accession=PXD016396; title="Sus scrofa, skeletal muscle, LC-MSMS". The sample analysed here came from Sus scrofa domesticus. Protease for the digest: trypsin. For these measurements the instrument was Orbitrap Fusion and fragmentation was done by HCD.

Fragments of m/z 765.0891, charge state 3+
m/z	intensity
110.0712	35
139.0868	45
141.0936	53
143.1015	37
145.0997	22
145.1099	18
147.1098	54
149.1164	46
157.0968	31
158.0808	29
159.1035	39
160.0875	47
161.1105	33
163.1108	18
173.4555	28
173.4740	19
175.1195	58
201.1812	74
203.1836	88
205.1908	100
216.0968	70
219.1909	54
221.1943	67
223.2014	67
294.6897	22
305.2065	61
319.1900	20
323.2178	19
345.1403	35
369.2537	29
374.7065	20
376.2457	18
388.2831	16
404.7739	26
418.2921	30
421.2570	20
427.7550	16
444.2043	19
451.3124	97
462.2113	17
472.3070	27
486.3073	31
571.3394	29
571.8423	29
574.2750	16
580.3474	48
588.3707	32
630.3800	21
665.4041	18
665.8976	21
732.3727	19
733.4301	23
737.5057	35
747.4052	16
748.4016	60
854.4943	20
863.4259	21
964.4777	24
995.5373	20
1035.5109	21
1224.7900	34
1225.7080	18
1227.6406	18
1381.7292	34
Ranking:
#1 [iTRAQ8plex]-K[iTRAQ8plex]AYSTVATN[Deamidated]C[Carbamidomethyl]HK[iTRAQ8plex], probability 0.99
Mods: an iTRAQ 8-plex tag on the N-terminus, an iTRAQ 8-plex tag on K1, deamidation on N9, carbamidomethylation on C10 and an iTRAQ 8-plex tag on K12
Molecular formula: C79[13C]21H165N26[15N]3O29S
Error: -9.1 ppm
Matched intensity: 26%
Cleavages seen: 10 of 11
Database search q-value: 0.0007
Precursor neutral mass: 2292.245 Da
Order not fixed by the main ion series: S4-T5
Annotation:
Imm-H 110.0712
y2^2 294.6897
b1^2 369.2537
y3^2 374.7065
b2^2 404.7739
y1 451.3124
b3^2 486.3073
y2-17 571.3394
b5-17^2 571.8423
b5^2 580.3474
y2 588.3707
b7^2 665.4041
b1 737.5057
y3 748.4016
y4 863.4259
y5 964.4777
y6 1035.5109